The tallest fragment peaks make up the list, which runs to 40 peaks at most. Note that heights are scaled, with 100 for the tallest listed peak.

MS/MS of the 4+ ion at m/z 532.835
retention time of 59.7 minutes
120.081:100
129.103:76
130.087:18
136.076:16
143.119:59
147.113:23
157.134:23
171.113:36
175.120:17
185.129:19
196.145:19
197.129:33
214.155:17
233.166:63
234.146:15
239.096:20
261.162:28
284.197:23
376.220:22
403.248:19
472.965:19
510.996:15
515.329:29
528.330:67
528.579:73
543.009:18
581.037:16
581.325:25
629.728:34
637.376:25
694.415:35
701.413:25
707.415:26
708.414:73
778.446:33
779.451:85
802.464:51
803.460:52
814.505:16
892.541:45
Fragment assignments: 147.11 = y1, 234.15 = y2, 581.33 = y5, 694.42 = y6, 543.01 = y14(3+), 629.73 = y16(3+), 129.10 = y1-18, 130.09 = y1-17, 403.25 = y7-17(2+), 214.16 = a2, 528.33 = precursor-18(4+), 528.58 = precursor-17(4+), 120.08 = Imm-F
Top hit: QLFLKAQKIVHKLFSLSK
Est. probability: 90%
Other contenders: none found
Chemical formula: C102H170N26O23; Calculated monoisotopic mass: 2127.2932 Da; Explained intensity: 37%; Bond coverage: 6 of 17; Taxon: Homo sapiens

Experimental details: The analysed material came from Homo sapiens. Proteins were proteolysed with trypsin. Fragmented using HCD.